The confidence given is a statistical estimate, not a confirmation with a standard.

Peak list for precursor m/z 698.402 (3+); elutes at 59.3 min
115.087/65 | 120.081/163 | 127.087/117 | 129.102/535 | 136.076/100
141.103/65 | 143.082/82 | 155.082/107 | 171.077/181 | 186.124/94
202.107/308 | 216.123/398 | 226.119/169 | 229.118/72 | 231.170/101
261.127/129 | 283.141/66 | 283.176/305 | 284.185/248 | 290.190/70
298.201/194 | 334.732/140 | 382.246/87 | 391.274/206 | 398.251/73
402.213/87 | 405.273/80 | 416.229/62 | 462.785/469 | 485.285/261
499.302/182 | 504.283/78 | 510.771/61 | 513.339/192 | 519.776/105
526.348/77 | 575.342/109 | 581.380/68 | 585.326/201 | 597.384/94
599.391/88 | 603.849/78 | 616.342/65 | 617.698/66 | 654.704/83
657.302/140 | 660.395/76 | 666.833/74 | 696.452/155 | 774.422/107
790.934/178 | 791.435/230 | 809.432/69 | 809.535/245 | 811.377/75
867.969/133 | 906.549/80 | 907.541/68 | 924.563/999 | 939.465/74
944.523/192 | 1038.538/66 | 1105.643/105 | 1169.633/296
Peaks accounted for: 231.17 -> y2; 513.34 -> y5; 774.42 -> y7; 944.52 -> y9; 1169.63 -> y11; 585.33 -> y11++; 398.25 -> b3; 526.35 -> b4; 597.38 -> b5; 696.45 -> b6; 809.54 -> b7; 405.27 -> b7++; 924.56 -> b8; 462.79 -> b8++; 575.34 -> b10++; 603.85 -> b11++; 660.40 -> b12++; 790.93 -> b14++; 867.97 -> b16++; 1105.64 -> y11-CH4SO; 290.19 -> b5-H2O++; 906.55 -> b8-H2O; 907.54 -> b8-NH3; 127.09 -> PG-CO internal; 155.08 -> PG internal; 186.12 -> GK internal; 226.12 -> PQ internal; 229.12 -> LD internal; 261.13 -> LM(+15.99) internal; 283.14 -> PQG internal; 283.18 -> PGK internal; 382.25 -> PGKV internal; 657.30 -> PQGLM(+15.99)N internal; 791.44 -> b14++ M+1
Peptide: RQLKAVLDPQGLM(+15.99)NPGKVL
Certainty: 0.99
Lower-ranked matches: none found
PTMs: oxidation on M13; Elemental formula: C92H161N27O26S; Monoisotopic mass: 2092.1827 Da; Taxon: Homo sapiens; Order not shown by the fragments: R1-L3, P9-Q10, M13-N14, P15-G16, V18-L19

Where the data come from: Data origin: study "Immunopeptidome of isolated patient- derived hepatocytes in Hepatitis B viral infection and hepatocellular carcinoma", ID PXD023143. The origin of the sample is Homo sapiens. Experimental condition: extract: HLA-I bound peptides (immunoprecipitation). The peptides were measured without protease digestion. Instrument used: Orbitrap Fusion Lumos. Fragmentation used: HCD.